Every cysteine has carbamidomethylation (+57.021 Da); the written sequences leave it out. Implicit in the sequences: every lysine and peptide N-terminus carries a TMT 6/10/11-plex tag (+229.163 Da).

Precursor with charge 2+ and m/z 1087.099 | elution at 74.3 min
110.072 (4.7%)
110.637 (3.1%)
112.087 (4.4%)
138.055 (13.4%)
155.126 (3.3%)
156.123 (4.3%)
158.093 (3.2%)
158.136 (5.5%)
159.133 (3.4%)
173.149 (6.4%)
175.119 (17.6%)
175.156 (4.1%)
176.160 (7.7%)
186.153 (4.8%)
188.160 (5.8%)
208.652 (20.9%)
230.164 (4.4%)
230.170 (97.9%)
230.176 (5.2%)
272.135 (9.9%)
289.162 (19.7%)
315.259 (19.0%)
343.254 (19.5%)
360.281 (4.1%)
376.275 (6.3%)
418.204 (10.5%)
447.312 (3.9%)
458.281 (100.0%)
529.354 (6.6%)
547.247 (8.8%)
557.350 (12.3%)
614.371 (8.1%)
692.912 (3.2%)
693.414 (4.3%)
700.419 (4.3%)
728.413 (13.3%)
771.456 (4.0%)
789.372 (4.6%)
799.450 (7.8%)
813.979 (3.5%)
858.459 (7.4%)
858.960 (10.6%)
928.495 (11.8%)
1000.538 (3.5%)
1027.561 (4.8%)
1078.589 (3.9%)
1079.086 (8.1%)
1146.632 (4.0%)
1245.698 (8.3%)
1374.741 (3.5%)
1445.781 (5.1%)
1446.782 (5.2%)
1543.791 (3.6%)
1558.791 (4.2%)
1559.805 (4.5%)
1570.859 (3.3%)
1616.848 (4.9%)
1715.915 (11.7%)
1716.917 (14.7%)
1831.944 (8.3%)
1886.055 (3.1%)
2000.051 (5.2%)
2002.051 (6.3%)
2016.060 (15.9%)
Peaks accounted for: immonium R-17 (112.09) | y1-17 (158.09) | y1 (175.12) | intact tag (230.17) | y2-17 (272.14) | y2 (289.16) | a1 (315.26) | b1 (343.25) | y3 (418.20) | b2 (458.28) | a3 (529.35) | y4 (547.25) | b3 (557.35) | b4 (614.37) | b9^2+ (692.91) | b9^2+ iso1 (693.41) | a5 (700.42) | b5 (728.41) | a6 (771.46) | y6 (789.37) | b6 (799.45) | b11^2+ (813.98) | y13^2+ (858.46) | y13^2+ iso1 (858.96) | b7 (928.50) | b8 (1027.56) | precursor-17^2+ (1078.59) | precursor-17^2+ iso1 (1079.09) | y7 (1146.63) | y8 (1245.70) | y9 (1374.74) | y10 (1445.78) | y10 iso1 (1446.78) | y12 (1616.85) | y13 (1715.92) | y13 iso1 (1716.92)
Possible identities: {"LDVGNAEVKLEEENR": "very high"}
Elemental formula: C87[13C]8H159N23[15N]2O32
Calculated mass: 2172.1792 Da
Bond coverage: 13 of 14
Protein: B-cell receptor-associated protein 31 (BCAP31, P51572)
Order taken from the database: L10-E11

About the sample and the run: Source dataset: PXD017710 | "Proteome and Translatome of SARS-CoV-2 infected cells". The specimen is from Homo sapiens. Recorded for this sample: run type: fraction series; material: cells; fraction: 2. The digestion used trypsin. The mass spectrometer used was Q Exactive HF, with HCD as the fragmentation method.